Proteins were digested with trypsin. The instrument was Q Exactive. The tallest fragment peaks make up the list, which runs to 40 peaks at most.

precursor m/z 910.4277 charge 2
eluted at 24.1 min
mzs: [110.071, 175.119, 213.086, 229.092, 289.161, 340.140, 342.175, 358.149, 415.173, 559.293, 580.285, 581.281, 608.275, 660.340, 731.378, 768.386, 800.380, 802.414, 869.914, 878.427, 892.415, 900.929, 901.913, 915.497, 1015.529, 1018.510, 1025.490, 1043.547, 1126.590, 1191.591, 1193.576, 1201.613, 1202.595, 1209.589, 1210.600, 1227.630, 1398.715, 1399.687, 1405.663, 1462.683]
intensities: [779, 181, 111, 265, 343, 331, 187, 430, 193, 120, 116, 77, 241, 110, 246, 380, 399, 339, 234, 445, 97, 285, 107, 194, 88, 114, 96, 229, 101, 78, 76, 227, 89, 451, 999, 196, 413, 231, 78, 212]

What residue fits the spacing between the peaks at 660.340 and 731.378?
Taking the difference yields 71.038, in agreement with alanine (A), residue mass 71.037.

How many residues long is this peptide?
The peptide has 18 residues.

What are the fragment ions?
110.07 (imm H), 175.12 (y1), 340.14 (b3-H2O), 358.15 (b3), 415.17 (b4), 559.29 (y5), 660.34 (y6), 731.38 (y7), 768.39 (y16-CH4SO²⁺), 800.38 (y16²⁺), 802.41 (y8), 878.43 (prec-CH4SO²⁺), 901.91 (prec-NH3²⁺), 915.50 (y9), 1043.55 (y11), 1126.59 (y12-CH4SO), 1405.66 (y14), 1462.68 (y15)

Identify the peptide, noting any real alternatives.
GYHGNTM[+15.9949]GALAATGQAQR
Certainty: 0.99
Alternative assignments: none

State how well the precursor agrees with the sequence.
The calculated value is m/z 910.4288, and the resulting error is -1.3 ppm.

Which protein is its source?
Adenosylmethionine-8-amino-7-oxononanoate aminotransferase (yhxA, A2RH44), residues 183 to 200; number of other genes with the same peptide: 2.